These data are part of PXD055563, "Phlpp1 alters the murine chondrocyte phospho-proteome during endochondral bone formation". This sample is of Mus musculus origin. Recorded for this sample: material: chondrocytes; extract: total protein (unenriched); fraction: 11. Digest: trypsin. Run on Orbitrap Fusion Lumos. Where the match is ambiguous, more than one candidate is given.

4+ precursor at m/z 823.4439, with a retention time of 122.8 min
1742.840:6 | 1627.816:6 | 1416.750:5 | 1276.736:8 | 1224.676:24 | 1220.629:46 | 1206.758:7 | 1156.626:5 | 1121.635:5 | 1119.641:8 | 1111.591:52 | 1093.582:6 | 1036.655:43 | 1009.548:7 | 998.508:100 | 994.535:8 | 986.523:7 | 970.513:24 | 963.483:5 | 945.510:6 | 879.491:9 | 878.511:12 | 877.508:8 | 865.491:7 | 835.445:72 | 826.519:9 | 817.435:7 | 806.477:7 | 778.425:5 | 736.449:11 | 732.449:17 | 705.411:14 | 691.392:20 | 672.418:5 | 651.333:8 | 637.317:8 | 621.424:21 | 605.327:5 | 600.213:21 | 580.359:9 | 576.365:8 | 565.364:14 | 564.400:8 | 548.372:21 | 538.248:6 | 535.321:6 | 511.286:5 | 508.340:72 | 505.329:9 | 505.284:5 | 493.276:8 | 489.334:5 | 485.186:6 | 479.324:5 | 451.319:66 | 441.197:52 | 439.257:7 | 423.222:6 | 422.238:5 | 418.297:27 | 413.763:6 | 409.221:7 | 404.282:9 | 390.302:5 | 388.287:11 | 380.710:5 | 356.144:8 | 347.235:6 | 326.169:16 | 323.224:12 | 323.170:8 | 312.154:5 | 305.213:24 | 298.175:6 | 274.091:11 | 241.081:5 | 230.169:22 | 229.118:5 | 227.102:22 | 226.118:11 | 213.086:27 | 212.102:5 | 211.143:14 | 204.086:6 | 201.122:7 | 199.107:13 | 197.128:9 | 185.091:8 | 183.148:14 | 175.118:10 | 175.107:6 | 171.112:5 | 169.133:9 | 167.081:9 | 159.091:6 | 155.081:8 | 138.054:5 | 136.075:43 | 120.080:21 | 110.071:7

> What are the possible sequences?
1) [TMTpro]-LSADSGYIIPLPDIDPVPEEEDLGK[TMTpro], 99%

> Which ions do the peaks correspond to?
y1 451.319, y2 508.340, y3 621.424, y4 736.449, y5 865.491, y6 994.535, y8 1220.629, y10 1416.750, b1 418.297, b2 505.329, b3 576.365, b4 691.392, b5 778.425, b6 835.445, b7 998.508, b8 1111.591, b9 1224.676, b6-18 817.435, b8-18 1093.582, a1 390.302, a3 548.372, a7 970.513, int(PV-28) 169.133, int(LG) 171.112, int(IP-28) 183.148, int(PD-28) 185.091, int(PV) 197.128, int(PE-28) 199.107, int(DI-28) 201.122, int(IP) 211.143, int(PD) 213.086, int(PE) 227.102, int(DI) 229.118, int(DPV) 312.154, int(LPD) 326.169, int(PEE) 356.144, int(PLPD) 423.222, int(PDID) 441.197, int(PEEE) 485.186, int(PDIDP) 538.248, int(PEEED) 600.213, int(PDIDPV) 637.317, int(PLPDID) 651.333, Y immonium 136.075, whole tag 305.213